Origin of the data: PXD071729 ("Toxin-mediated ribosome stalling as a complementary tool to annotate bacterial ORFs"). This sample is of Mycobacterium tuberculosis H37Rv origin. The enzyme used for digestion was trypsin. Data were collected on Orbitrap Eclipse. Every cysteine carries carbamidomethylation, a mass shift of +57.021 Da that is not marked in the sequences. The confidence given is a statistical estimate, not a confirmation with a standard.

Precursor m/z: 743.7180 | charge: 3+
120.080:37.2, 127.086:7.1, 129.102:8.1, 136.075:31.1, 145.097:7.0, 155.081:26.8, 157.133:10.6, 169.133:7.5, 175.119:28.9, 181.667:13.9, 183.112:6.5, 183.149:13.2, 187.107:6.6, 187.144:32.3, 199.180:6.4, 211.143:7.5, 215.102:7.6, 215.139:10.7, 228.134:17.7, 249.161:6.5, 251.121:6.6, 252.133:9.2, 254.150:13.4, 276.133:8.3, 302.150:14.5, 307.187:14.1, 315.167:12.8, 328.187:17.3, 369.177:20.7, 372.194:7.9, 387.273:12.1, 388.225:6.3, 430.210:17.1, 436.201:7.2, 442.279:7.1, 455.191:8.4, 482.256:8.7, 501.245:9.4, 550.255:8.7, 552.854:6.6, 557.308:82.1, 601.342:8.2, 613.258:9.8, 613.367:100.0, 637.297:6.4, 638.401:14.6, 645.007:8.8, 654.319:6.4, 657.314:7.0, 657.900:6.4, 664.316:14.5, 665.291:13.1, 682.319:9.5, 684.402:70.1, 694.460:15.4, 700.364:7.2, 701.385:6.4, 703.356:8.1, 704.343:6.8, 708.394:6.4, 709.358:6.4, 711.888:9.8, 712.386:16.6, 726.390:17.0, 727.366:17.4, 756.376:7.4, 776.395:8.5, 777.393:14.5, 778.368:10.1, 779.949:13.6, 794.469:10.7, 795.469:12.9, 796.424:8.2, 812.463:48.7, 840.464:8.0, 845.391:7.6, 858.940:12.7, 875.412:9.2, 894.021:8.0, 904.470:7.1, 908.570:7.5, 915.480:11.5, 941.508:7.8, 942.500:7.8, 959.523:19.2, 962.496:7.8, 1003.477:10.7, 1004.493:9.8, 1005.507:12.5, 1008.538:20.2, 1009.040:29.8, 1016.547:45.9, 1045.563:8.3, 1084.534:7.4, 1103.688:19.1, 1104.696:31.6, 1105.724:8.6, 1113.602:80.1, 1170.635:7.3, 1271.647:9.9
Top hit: INSFGYLYGTPGFQAPEIVR
Conf.: secure, 99%
Chemical formula: C105H153N25O29 | Calculated mass: 2228.1266 Da | Precursor mass error: +2.5 ppm | Measured neutral mass: 2228.132 Da | Residues whose order the peaks leave open: I1-N2, F4-Y6, L7-T10, P16-E17, I18-V19
Identified fragments: 120.080 [Imm-F]; 127.086 [int. PG-CO]; 136.075 [Imm-Y]; 155.081 [int. PG]; 175.119 [y1]; 228.134 [b2]; 276.133 [int. FQ]; 302.150 [int. PGF]; 307.187 [y5 2+]; 315.167 [b3]; 387.273 [y3]; 430.210 [int. PGFQ]; 455.191 [int. SFGY]; 501.245 [b5-H2O]; 557.308 [y10 2+]; 613.367 [y5]; 664.316 [b6-H2O]; 665.291 [b6-NH3]; 682.319 [b6]; 684.402 [y6]; 709.358 [y13-NH3 2+]; 777.393 [b7-H2O]; 778.368 [b7-NH3]; 812.463 [y7]; 942.500 [y8-NH3]; 959.523 [y8]; 1016.547 [y9]; 1113.602 [y10]